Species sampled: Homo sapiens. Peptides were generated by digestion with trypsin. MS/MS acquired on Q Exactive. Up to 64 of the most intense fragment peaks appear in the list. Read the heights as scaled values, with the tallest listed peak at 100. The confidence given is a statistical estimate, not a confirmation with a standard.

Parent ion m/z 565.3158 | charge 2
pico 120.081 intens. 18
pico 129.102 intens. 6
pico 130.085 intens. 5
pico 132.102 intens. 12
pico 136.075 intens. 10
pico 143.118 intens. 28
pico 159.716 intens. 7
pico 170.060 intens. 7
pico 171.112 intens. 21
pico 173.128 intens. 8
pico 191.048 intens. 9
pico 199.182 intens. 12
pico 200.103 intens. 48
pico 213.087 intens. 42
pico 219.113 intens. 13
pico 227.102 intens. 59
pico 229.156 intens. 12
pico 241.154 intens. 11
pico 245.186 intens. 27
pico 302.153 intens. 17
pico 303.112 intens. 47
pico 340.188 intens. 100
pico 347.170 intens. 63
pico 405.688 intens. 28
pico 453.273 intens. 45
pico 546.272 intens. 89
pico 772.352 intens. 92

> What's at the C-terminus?
L/I = leucine or isoleucine.

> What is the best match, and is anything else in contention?
AQFAQPEILI
Assignment confidence: very strong, 99%

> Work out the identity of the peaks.
m/z 340.188: PEI internal
m/z 772.352: b7
m/z 546.272: b5
m/z 347.170: b3
m/z 227.102: PE internal
m/z 200.103: b2
m/z 453.273: PEIL internal
m/z 245.186: y2
m/z 120.081: immonium F
m/z 219.113: FA internal
m/z 132.102: y1